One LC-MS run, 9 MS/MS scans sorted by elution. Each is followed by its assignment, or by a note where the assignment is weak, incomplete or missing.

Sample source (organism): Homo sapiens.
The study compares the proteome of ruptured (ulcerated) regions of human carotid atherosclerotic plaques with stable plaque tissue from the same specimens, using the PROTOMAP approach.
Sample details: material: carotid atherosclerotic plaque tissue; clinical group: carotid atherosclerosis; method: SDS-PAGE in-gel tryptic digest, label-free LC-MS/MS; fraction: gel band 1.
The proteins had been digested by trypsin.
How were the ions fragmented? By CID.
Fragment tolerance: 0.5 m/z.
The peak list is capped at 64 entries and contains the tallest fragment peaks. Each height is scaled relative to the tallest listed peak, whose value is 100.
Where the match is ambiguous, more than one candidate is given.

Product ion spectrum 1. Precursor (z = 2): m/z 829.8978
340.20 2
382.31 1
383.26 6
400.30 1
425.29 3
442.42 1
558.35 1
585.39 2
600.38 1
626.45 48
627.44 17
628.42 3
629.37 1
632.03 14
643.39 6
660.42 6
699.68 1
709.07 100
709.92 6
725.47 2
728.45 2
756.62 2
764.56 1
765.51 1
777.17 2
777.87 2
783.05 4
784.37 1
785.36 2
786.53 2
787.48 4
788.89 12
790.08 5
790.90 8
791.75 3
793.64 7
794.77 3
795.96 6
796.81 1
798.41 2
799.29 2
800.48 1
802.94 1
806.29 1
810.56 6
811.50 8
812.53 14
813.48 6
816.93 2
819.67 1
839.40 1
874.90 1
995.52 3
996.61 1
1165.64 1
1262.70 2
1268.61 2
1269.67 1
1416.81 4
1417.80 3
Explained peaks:
ion	m/z
y8	728.45
y11 +PP(+15.99)G	995.52
y14^2+ +PP(+15.99)G	632.03
y15^2+ +G	660.42
y16 +P	1416.81
y16^2+	709.07
b14-NH3	1268.61
y11 isotope	996.61
b14-NH3 isotope	1269.67
y16 isotope	1417.80
Putative peptide: NQPGPP(+15.99)GPP(+15.99)GPP(+15.99)GSAGAR (long shot, 30%) / NQPGPP(+15.99)GP(+15.99)PGPP(+15.99)GSAGAR (long shot, 5%)
The fragments leave the site open.
Precursor neutral mass: 1657.781 Da

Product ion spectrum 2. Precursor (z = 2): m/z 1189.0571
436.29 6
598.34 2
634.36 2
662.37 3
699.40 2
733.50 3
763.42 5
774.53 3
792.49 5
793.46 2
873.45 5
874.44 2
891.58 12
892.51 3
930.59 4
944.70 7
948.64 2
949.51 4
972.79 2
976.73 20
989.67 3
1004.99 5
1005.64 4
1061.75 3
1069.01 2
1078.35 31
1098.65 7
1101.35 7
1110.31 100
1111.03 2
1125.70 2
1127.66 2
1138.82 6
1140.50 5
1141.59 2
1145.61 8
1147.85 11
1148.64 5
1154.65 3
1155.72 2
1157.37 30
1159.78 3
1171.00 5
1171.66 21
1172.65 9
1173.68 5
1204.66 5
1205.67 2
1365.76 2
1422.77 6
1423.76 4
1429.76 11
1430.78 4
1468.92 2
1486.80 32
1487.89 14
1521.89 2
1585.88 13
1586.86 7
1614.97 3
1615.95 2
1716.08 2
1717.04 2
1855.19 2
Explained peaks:
ion	m/z
y6	662.37
y7 +T	763.42
y8 +E	892.51
y9 +G	949.51
y11 +PT	1147.85
y12 +G	1204.66
y14 +PQ	1429.76
y15 +G	1486.80
y16 +V	1585.88
y20^2+	976.73
y22^2+ +P(+15.99)G	1061.75
y23^2+ +P	1110.31
y24^2+ +G	1138.82
b9	792.49
b10 +V	891.58
b11 +G	948.64
b13 +PQ	1173.68
b18	1614.97
b19 +T	1716.08
b9-H2O	774.53
b10-H2O	873.45
b11-H2O	930.59
b9 isotope	793.46
y12 isotope	1205.67
y14 isotope	1430.78
y15 isotope	1487.89
b18 isotope	1615.95
b19 isotope	1717.04
Putative peptide: TGPP(+15.99)GPP(+15.99)GVVGPQGPTGETGPM(+15.99)GER (toss-up, 50%) / TGPP(+15.99)GPP(+15.99)GVVGPQGPTGETGP(+15.99)MGER (long shot, 20%)
The fragments leave the site open.
Precursor neutral mass: 2376.100 Da

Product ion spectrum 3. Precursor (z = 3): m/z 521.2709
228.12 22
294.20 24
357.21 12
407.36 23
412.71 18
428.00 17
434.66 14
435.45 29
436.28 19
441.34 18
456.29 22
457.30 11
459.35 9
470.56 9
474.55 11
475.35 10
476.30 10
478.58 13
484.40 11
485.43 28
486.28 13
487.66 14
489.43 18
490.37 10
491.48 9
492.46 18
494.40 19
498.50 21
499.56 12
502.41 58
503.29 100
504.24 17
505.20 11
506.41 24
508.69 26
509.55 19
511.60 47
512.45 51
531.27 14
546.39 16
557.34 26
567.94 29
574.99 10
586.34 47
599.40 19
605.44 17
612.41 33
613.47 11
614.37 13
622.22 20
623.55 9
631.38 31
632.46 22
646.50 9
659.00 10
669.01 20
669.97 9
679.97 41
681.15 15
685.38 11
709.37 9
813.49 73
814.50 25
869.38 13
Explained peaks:
ion	m/z
y5	557.34
y6 +G	614.37
y8^2+ +PI	412.71
y9^2+ +G	441.34
y11^2+ +PL	546.39
y12^2+ +G	574.99
y13^2+ +P(+15.99)	631.38
b11^2+	503.29
Putative peptide: EGNP(+15.99)GPLGPIGP(+15.99)P(+15.99)GVR (long shot, 35%)
Precursor neutral mass: 1560.791 Da

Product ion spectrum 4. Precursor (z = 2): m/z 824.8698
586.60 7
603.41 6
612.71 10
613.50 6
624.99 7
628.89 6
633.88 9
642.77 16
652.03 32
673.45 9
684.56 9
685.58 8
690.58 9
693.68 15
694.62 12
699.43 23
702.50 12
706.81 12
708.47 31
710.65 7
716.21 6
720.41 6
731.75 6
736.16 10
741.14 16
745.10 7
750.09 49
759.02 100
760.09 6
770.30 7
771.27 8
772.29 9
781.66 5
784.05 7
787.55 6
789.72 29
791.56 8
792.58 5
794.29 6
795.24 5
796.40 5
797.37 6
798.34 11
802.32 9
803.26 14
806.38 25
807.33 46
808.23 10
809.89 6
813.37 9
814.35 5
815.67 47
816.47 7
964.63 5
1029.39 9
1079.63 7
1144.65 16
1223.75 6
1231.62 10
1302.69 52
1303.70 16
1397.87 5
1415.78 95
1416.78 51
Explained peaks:
ion	m/z
y9	964.63
y10 +D	1079.63
y14^2+	781.66
b7	813.37
b9 +DT	1029.39
b10 +D	1144.65
b11 +S	1231.62
b12 +A	1302.69
b12^2+	652.03
b13 +I	1415.78
b14^2+ +T	759.02
y6-NH3	603.41
b7-NH3	796.40
p-H2O^2+	815.67
b7 isotope	814.35
b12 isotope	1303.70
b13 isotope	1416.78
Putative peptide: SFSTFDKDTDSAITN (near certain, 99%)
Formula: C70H105N17O29
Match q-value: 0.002
Source protein: Tenascin (TNC, P24821)
Location: 2121-2135
Precursor neutral mass: 1647.725 Da
Termini: one end was not made by the enzyme

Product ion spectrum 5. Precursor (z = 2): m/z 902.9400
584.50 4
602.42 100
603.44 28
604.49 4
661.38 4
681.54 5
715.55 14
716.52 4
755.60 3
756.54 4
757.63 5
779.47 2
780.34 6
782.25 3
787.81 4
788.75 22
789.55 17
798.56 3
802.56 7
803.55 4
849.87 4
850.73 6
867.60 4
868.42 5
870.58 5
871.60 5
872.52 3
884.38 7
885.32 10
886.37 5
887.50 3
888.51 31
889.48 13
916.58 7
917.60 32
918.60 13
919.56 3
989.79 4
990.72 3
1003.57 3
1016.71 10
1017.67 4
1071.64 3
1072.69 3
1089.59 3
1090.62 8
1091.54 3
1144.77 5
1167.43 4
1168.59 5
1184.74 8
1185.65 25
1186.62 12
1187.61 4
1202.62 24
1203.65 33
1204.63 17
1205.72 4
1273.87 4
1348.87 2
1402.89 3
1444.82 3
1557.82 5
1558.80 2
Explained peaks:
ion	m/z
y6	715.55
y7 +S	802.56
y8 +D	917.60
b6	888.51
b12	1557.82
y6 isotope	716.52
y7 isotope	803.55
b6 isotope	889.48
y8 isotope	918.60
b12 isotope	1558.80
Putative peptide: HC(+57.02)EC(+71.04)TWDSKLILTK (long shot, 35%)
Precursor neutral mass: 1803.865 Da

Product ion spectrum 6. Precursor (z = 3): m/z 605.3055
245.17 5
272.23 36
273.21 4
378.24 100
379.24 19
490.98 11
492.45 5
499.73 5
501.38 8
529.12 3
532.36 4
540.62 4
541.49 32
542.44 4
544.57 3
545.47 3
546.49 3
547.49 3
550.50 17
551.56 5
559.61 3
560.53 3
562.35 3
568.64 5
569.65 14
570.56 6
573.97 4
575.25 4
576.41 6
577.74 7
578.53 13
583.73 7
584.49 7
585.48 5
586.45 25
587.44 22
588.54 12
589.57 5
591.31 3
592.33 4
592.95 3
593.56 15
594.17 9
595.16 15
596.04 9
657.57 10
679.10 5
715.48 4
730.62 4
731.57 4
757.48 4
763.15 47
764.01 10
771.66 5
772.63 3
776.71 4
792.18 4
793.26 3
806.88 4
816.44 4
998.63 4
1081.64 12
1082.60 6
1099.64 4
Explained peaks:
ion	m/z
y2 +PR	272.23
y4 +ND	501.38
y6 +IT	715.48
y7 +T	816.44
y10^2+ +ELQ	594.17
b6	757.48
b8 +LQ	998.63
b8^2+	499.73
b9 +T	1099.64
b9^2+	550.50
b11^2+ +IT	657.57
b8-H2O^2+	490.98
b9-H2O	1081.64
b9-H2O^2+	541.49
b13-H2O^2+	763.15
b9-H2O isotope	1082.60
Putative peptide: (+27.99)-NIDRTELQTITNDPR (very likely, 90%)
Formula: C74H124N24O29
Source protein: Collagen alpha-3(VI) chain (COL6A3, P12111)
Location: 1577-1591
Precursor neutral mass: 1812.895 Da

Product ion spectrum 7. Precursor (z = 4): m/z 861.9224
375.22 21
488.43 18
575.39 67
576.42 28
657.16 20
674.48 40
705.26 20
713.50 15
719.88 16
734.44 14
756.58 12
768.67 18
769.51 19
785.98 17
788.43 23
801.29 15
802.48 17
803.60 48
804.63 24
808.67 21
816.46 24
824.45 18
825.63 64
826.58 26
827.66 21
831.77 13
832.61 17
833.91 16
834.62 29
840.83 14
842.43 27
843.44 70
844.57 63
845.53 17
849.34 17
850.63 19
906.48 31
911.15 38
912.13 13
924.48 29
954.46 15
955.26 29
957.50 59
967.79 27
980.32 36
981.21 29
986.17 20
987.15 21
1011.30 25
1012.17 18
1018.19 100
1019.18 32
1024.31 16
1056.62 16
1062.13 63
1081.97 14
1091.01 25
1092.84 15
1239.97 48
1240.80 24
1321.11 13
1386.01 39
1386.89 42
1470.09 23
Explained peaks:
ion	m/z
y3 +ISR	375.22
y4 +L	488.43
y5 +S	575.39
y6 +V	674.48
y7 +E	803.60
y14^2+	825.63
y16^2+ +GN	911.15
y18^2+ +SI	1011.30
y19^2+ +Y	1092.84
b15^2+	840.83
b17^2+ +NL	954.46
b22^2+	1239.97
b23^2+ +Y	1321.11
b24^2+ +E	1386.01
y17^2+ or y25^3+	967.79
y5 isotope	576.42
y7 isotope	804.63
Putative peptide: TTIDLTEDENQYSIGNLKPDTEYEVSLISR with an M+1 precursor (very likely, 85%)
Formula: C148H235N37O57
Source protein: Tenascin (TNC, P24821)
Location: 847-876
Precursor neutral mass: 3443.660 Da (M+1 peak)

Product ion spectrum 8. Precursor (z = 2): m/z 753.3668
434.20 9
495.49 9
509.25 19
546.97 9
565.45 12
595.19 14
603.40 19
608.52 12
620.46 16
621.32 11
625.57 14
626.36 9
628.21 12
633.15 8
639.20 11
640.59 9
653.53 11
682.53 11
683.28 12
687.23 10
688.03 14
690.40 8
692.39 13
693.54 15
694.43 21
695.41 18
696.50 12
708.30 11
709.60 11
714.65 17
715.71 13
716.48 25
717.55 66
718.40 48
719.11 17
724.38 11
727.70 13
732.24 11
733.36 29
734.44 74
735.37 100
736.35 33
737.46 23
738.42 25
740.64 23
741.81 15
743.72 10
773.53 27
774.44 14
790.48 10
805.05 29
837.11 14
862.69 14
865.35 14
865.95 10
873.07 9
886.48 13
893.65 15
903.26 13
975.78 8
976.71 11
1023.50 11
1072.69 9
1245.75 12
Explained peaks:
ion	m/z
y5	603.40
y6 +L	716.48
y7 +G	773.53
y8 +L	886.48
y9 +W	1072.69
b3 +(+27.99)-EEF	434.20
b5 +WL	733.36
b6 +G	790.48
b10	1245.75
y7 isotope	774.44
Putative peptide: (+27.99)-EEFWLGLDNLNK (toss-up, 40%)
Precursor neutral mass: 1504.719 Da

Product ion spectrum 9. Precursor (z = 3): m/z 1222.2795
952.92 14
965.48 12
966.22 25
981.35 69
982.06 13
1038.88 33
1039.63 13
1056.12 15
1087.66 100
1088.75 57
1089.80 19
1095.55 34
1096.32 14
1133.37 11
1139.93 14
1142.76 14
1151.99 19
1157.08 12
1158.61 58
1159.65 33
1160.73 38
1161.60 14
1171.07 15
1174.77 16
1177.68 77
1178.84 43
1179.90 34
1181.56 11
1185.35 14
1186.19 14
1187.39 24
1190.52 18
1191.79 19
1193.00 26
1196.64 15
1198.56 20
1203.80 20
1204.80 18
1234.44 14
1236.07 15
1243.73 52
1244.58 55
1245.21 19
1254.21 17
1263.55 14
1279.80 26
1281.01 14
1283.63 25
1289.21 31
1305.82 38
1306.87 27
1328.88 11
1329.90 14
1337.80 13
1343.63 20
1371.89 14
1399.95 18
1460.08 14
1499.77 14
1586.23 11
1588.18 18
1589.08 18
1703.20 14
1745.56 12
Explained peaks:
ion	m/z
y10	1087.66
y11 +A	1158.61
y12 +F	1305.82
y18^2+	952.92
y19^2+ +G	981.35
y20^2+ +D	1038.88
y22^2+ +IL	1151.99
y24^2+ +PS	1243.73
b10	1177.68
b26-H2O^2+	1371.89
y10 isotope	1088.75
y11 isotope	1159.65
b10 isotope	1178.84
y12 isotope	1306.87
Putative peptide: FETILENC(+57.02)GLPSILDGPGPFTVFAPSNEAVDSLR with an M+2 precursor (likely, 80%) / FETILEN(+0.98)C(+57.02)GLPSILDGPGPFTVFAPSNEAVDSLR with an M+1 precursor (long shot, 5%)
The extra dalton could be deamidation or an isotope peak.
Source protein: Stabilin-1 (STAB1, Q9NY15)
Location: 522-555
Precursor neutral mass: 3663.817 Da (M+2 peak)